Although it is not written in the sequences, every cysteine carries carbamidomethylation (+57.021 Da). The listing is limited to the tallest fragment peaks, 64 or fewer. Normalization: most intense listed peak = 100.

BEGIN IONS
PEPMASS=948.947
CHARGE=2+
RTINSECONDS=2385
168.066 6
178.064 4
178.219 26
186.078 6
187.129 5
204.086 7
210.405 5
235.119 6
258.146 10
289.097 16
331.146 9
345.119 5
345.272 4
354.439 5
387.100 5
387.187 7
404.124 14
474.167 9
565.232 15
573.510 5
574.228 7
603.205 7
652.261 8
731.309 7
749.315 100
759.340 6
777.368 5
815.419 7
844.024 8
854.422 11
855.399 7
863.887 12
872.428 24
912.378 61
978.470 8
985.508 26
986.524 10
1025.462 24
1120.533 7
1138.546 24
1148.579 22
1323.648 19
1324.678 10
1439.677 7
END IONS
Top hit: AVCQDGKLIYPSCEEK, 0.99
Modifications: only the fixed ones | Molecular formula: C80H129N21O28S2 | Theoretical neutral mass: 1895.8757 Da | Explained intensity: 76% | Bonds covered: 9 of 15 | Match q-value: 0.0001 | Precursor neutral mass: 1895.879 Da | Order not fixed by the main ion series: A1-V2, Q4-D5, G6-K7, C13-K16
Explained peaks: y4 at 565.23; y5 at 652.26; y6 at 749.32; y7 at 912.38; y8 at 1025.46; y9 at 1138.55; y11 at 1323.65; y14^2+ at 863.89; b3 at 331.15; b5 at 574.23; b7 at 759.34; b8 at 872.43; b9 at 985.51; b10 at 1148.58; y2-H2O at 258.15; y3-H2O at 387.19; y6-H2O at 731.31; y9-H2O at 1120.53; b8-H2O at 854.42; b8-NH3 at 855.40; CQ internal at 289.10; CQD internal at 404.12; PSCE internal at 474.17; PSCEE internal at 603.21

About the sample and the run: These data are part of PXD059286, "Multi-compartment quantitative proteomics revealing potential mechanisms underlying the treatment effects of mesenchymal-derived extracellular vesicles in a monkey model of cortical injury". Source organism: Macaca mulatta. Aged female rhesus monkeys received a cortical injury to the hand area of primary motor cortex and were given intravenous vehicle (PBS) or mesenchymal stromal cell-derived extracellular vesicles; brain tissue, CSF and plasma proteomes were profiled over time. These runs are depleted plasma collected 14 days after injury, before the second infusion, from six monkeys. Recorded for this sample: material: depleted plasma; health: cortical injury of primary motor cortex; time: 14 days after injury (before second infusion). Proteolytic enzyme: trypsin. MS instrument: Orbitrap Fusion Lumos | fragmentation: HCD.